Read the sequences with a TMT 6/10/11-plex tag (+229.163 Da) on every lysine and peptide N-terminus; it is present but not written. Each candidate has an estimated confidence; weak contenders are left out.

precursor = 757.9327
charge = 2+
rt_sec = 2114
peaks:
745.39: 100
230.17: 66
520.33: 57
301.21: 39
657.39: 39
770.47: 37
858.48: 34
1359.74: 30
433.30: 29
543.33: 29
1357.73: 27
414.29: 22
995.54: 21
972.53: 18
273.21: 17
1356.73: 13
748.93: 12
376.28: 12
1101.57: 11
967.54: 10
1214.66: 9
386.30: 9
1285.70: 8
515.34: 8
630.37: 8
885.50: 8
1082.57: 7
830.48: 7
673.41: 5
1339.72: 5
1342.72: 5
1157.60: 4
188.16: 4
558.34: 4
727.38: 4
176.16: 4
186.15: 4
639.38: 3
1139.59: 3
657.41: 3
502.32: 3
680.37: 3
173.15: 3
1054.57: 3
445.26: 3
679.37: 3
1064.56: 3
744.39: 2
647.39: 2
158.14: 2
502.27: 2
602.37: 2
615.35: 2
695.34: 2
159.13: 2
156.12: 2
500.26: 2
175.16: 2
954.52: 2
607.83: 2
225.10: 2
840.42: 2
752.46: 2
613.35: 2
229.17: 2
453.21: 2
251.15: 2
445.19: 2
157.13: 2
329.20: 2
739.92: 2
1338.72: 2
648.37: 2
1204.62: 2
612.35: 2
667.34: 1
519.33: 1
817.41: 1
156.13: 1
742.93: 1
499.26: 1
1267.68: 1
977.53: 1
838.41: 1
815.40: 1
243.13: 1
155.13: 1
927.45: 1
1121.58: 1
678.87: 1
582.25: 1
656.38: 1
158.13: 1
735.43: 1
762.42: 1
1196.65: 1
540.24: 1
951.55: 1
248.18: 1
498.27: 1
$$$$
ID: ALESDLHSGK 0.99
Calculated monoisotopic mass: 1513.8506 Da | Cleavages seen: 9 of 9 | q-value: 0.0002 | Protein's organism: Drosophila melanogaster
Matched peaks:
225.10	HS internal
230.17	tag ion
243.13	LE internal
251.15	LH internal
273.21	a1
301.21	b1
376.28	y1
386.30	a2
414.29	b2
433.30	y2
445.19	LESD internal
453.21	SDLH internal
498.27	b7²⁺
502.32	y3-H2O
515.34	a3
520.33	y3
543.33	b3
602.37	a4
607.83	y9²⁺
630.37	b4
639.38	y4-H2O
657.39	y4
727.38	b5-H2O
745.39	b5
748.93	prec-H2O²⁺
752.46	y5-H2O
770.47	y5
830.48	a6
858.48	b6
885.50	y6
954.52	y7-H2O
967.54	a7
972.53	y7
977.53	b7-H2O
995.54	b7
1054.57	a8
1064.56	b8-H2O
1082.57	b8
1101.57	y8
1121.58	b9-H2O
1139.59	b9
1196.65	y9-H2O
1214.66	y9

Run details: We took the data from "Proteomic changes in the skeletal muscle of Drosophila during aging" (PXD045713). organism=Drosophila melanogaster. Digestion: trypsin. Run on Orbitrap Fusion, fragmented with HCD.